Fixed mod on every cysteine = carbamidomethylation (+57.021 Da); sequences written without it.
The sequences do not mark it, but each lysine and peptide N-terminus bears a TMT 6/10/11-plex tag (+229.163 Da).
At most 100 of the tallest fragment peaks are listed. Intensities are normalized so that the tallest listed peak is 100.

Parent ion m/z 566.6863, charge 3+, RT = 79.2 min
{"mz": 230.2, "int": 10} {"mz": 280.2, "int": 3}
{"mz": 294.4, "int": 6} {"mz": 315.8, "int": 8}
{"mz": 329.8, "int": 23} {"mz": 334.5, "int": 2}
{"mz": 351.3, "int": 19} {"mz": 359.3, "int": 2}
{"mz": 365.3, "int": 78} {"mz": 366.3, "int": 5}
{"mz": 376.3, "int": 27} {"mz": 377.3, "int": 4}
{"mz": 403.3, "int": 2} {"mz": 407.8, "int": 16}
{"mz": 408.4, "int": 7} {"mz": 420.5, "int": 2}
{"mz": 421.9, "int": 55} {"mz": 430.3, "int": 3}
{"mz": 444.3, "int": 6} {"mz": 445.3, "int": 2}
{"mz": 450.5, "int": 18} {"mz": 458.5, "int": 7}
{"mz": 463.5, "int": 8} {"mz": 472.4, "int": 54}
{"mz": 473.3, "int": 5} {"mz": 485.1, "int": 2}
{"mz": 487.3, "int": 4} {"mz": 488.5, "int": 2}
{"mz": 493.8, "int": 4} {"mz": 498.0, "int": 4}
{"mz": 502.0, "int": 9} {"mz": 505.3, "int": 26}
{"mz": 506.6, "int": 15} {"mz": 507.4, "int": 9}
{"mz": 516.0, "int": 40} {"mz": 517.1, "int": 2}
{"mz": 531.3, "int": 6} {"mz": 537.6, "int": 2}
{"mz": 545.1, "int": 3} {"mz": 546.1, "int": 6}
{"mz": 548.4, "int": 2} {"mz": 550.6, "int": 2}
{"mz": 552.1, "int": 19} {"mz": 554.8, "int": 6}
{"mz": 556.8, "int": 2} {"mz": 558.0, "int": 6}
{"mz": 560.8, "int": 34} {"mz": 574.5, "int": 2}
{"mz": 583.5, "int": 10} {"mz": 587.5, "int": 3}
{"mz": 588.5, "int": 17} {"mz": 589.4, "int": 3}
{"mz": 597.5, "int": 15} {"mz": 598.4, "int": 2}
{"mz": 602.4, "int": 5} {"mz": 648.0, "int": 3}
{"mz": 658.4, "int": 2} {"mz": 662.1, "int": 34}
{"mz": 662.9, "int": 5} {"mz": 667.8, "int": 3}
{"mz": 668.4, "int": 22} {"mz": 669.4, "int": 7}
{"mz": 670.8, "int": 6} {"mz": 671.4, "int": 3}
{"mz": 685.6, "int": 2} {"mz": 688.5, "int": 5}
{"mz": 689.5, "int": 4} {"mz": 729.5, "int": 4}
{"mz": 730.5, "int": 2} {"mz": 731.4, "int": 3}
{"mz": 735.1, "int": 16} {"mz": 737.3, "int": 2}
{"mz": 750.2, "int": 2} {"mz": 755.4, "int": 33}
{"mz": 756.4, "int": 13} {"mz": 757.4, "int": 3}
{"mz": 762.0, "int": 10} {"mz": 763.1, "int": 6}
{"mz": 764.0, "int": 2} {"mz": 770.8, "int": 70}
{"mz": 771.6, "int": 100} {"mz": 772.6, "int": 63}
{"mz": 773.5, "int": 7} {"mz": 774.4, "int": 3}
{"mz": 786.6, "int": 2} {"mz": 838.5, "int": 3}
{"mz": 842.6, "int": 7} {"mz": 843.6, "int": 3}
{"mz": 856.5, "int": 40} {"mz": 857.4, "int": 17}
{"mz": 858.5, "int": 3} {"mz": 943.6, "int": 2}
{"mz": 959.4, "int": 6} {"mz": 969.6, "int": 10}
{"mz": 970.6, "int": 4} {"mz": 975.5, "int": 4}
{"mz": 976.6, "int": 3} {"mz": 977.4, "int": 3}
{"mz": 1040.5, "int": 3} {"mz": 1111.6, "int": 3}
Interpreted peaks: y1 at 376.3, y2 at 505.3, y3 at 668.4, y4 at 755.4, y5 at 856.5, y6 at 969.6, y7 at 1040.5, y8 at 1111.6, b1 at 587.5, b2 at 658.4, b2^2 at 329.8, b3 at 729.5, b3^2 at 365.3, b4 at 842.6, b4^2 at 421.9, b5 at 943.6, b5^2 at 472.4, b6^2 at 516.0, b7^2 at 597.5, b8^2 at 662.1, y2-H2O at 487.3, b7-H2O^2 at 588.5, p-H2O^3 at 560.8, y1 13C at 377.3, y3 13C at 669.4, b3 13C at 730.5, y4 13C at 756.4, b4 13C at 843.6, y5 13C at 857.4, y6 13C at 970.6
Best candidate: KAAITSYEK
Assignment confidence: very strong
Modified residues: only the fixed ones
Calculated mass: 1697.0332 Da
Precursor mass error: +2.3 ppm
Bond coverage: 8 of 8
From protein: High affinity immunoglobulin epsilon receptor subunit gamma (FCER1G, P30273)
Location: 52-60
Protein's organism: Homo sapiens
Measured neutral mass: 1697.037 Da

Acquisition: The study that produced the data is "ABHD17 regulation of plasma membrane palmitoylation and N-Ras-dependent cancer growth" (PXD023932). organism=Homo sapiens. Sample details: strain: OCI-AML3; material: cells. Proteins were proteolysed with trypsin. The peptide ions were fragmented by CID. Fragments were measured at unit resolution, so match them within 0.5 m/z.